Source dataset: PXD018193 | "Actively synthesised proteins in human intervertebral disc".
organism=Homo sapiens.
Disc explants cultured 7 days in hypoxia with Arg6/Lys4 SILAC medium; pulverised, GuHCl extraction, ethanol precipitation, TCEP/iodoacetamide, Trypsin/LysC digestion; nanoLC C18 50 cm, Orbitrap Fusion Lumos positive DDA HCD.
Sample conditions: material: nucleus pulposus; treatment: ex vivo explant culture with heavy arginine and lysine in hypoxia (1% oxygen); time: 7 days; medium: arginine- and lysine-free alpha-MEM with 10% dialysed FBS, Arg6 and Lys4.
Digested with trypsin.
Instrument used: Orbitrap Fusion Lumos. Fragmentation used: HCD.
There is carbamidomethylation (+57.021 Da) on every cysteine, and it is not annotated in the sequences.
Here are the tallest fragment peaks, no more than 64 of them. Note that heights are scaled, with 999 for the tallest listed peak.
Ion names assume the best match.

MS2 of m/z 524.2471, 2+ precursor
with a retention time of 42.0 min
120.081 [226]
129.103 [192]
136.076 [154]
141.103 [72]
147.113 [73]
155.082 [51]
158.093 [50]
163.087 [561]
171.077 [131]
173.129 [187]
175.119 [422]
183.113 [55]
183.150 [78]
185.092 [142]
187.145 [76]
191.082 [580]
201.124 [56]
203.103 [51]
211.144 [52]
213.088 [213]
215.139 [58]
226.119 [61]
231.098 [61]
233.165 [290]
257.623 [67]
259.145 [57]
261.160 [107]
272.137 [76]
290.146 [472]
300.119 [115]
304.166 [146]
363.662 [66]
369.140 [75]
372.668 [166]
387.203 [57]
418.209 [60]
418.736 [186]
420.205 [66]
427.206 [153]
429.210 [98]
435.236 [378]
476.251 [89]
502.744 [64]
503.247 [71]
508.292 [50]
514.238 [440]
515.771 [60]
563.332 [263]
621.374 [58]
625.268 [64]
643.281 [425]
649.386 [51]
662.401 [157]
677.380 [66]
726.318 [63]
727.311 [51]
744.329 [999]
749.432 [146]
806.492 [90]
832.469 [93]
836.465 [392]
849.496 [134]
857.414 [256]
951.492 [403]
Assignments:
imm. F 120.081
y1-NH3+ 158.093
a1+ 163.087
y1+ 175.119
int LT-CO 187.145
b1+ 191.082
int TE-CO 203.103
int TE-H2O 213.088
int LT 215.139
int TE 231.098
y4++ 257.623
y2-H2O+ 272.137
y2+ 290.146
b2+ 304.166
y6-H2O++ 363.662
y6++ 372.668
b3-H2O+ 387.203
y7-H2O++ 420.205
y3+ 427.206
y7++ 429.210
y4+ 514.238
y5-H2O+ 625.268
y5+ 643.281
y6-H2O+ 726.318
y6+ 744.329
y7+ 857.414
Top hit: (+43.01)-FLTESHDR (probable)
Mods: carbamylation on the N-terminus; Calculated monoisotopic mass: 1046.4781 Da; Precursor error: +1.5 ppm; Bonds covered: 7 of 7; Source protein: Serine protease HTRA1 (HTRA1, Q92743); Residues: 363-370; Organism: Homo sapiens